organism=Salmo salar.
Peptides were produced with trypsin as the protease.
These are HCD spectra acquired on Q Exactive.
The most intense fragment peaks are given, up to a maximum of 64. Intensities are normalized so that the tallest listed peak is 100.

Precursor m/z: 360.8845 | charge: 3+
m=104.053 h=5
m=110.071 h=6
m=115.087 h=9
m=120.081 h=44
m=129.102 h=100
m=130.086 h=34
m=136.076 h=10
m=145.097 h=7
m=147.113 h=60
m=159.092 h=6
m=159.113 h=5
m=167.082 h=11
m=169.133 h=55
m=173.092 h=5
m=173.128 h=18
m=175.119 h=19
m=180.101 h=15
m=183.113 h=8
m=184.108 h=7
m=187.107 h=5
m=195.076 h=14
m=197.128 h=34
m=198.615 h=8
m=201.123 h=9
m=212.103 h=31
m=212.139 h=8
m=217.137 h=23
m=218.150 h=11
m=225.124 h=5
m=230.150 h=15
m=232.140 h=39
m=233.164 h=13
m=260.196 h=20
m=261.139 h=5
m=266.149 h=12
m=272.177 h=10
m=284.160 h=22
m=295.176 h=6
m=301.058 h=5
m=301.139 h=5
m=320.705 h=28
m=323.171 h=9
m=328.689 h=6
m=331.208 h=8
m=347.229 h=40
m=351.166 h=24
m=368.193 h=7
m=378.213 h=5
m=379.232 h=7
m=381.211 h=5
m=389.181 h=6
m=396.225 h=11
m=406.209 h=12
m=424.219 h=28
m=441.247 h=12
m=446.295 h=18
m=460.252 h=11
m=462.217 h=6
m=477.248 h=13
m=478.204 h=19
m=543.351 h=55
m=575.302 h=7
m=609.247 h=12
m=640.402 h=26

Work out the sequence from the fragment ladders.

The precursor appears at m/z 360.8845 with charge 3+; its neutral mass is 1079.632 Da.

y series, read from the C-terminus, beginning at water plus a proton (19.018):
y1 147.113: +128.095 = K
y2 260.196: +113.083 = L/I
y3 347.229: +87.033 = S
y4 446.295: +99.066 = V
y5 543.351: +97.056 = P
y6 640.402: +97.051 = P
Subtract the last y ion from the whole peptide (MH+): 440.24 = a gap, left open

Beginning at a proton (1.007), read the b ions from the N-terminus:
b2 230.150: +229.143 = a gap that may be K + T (this step gives no order)
b4 441.247: +211.097 = a gap that may be N + P (this step gives no order)

The steps fix {229.143}{211.097}PPVSLK, where a mass stands for residues that they leave open. Any L could be I.

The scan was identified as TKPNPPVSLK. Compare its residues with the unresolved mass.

Gap 229.143 -> TK (229.143)
Gap 211.097 -> PN (211.096)
The peptide's calculated mass is 1079.634 Da.

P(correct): 99%
Peak labels: 147.113 = y1 +K, 260.196 = y2 +L, 347.229 = y3 +S, 446.295 = y4 +V, 543.351 = y5 +P, 272.177 = y5²⁺, 640.402 = y6 +P, 320.705 = y6²⁺, 230.150 = b2 +TK, 441.247 = b4 +PN, 129.102 = y1-H2O, 130.086 = y1-NH3, 212.139 = b2-H2O, 424.219 = b4-NH3, 261.139 = b5-NH3²⁺, 266.149 = int PVS-H2O, 284.160 = int PVS, 381.211 = int PPVS, 406.209 = int PNPP